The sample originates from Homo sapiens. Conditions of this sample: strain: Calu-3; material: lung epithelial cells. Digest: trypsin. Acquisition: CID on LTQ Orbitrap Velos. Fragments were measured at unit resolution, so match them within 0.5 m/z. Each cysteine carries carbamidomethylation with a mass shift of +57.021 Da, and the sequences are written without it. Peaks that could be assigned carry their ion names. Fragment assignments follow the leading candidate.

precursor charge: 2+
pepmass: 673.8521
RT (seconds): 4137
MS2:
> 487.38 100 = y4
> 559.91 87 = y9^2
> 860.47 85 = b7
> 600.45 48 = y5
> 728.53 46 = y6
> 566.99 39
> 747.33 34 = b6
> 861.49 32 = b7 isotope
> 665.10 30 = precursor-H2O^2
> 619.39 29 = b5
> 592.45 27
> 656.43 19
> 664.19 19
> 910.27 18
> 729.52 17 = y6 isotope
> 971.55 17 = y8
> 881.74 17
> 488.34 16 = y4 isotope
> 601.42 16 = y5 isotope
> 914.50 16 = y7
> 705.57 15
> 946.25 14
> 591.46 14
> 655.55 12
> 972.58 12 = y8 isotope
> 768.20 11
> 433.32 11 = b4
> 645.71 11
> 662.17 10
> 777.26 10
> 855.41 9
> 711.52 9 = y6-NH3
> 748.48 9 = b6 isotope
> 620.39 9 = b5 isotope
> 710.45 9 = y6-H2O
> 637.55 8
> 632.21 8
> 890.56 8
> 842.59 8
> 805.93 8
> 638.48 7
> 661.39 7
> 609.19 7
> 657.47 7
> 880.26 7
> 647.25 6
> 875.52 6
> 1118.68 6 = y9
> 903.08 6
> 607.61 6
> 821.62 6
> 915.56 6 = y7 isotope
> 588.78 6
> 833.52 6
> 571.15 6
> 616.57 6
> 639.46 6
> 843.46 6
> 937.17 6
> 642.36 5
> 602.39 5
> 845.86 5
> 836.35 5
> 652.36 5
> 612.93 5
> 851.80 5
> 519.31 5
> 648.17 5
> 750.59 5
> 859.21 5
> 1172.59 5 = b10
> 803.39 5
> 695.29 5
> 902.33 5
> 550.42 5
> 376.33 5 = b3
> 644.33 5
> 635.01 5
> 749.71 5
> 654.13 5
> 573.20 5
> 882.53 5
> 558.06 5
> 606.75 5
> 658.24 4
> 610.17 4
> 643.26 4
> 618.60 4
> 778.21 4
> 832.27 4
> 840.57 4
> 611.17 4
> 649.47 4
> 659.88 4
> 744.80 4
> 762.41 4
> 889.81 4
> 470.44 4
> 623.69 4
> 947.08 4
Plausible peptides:
* DIFGWQLPNTR | confident, 99%
Molecular formula: C62H91N17O17
Precursor error: +8.7 ppm
Share of listed intensity explained: 53%
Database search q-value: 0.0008
Protein: Carboxymethylenebutenolidase homolog (CMBL, Q96DG6)
Residues: 50-60
Taxon: Homo sapiens
Termini: one end was not made by the enzyme
Residues whose order the peaks leave open: D1-I2, P8-T10